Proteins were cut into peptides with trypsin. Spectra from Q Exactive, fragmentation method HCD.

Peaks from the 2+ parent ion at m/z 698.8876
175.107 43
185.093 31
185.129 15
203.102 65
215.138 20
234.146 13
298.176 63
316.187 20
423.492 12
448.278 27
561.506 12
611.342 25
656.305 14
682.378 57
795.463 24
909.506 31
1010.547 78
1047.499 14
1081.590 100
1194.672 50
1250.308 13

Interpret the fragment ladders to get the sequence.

Precursor: m/z 698.8876; charge: 2+; neutral mass: 1395.761 Da.

The y series is read from the C-terminus and starts from water plus a proton (19.018):
y2 234.146: +215.128 = maybe K + S; order not shown
y4 448.278: +214.132 = maybe L/I + T; order not shown
y5 611.342: +163.064 = Y
y6 682.378: +71.036 = A
y7 795.463: +113.085 = L/I
y8 909.506: +114.043 = N
y9 1010.547: +101.041 = T
y10 1081.590: +71.043 = A
y11 1194.672: +113.082 = L/I
Last y ion to whole peptide (MH+): 202.10 = maybe A + M, or T + T; order not shown

We read the b series from the N-terminus, starting from a proton (1.007):
b2 203.102: +202.095 = maybe A + M, or T + T; order not shown
b3 316.187: +113.085 = L/I

These singly charged ions give only part of the sequence: (202.095 Da)LATNLAY(214.132 Da)(215.128 Da). I and L are not distinguished.

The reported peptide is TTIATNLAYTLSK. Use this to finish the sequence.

The gap of 202.095 is TT, calculated 202.095.
The gap of 214.132 is TL, calculated 214.132.
The gap of 215.128 is SK, calculated 215.127.
The whole peptide comes to 1395.761 Da, against 1395.761 measured.

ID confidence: 0.99
Assignments: 175.107 [a2]; 185.093 [b2-H2O]; 185.129 [internal-IA]; 203.102 [b2]; 215.138 [internal-TI]; 234.146 [y2]; 298.176 [b3-H2O]; 316.187 [b3]; 448.278 [y4]; 611.342 [y5]; 682.378 [y6]; 795.463 [y7]; 909.506 [y8]; 1010.547 [y9]; 1081.590 [y10]; 1194.672 [y11]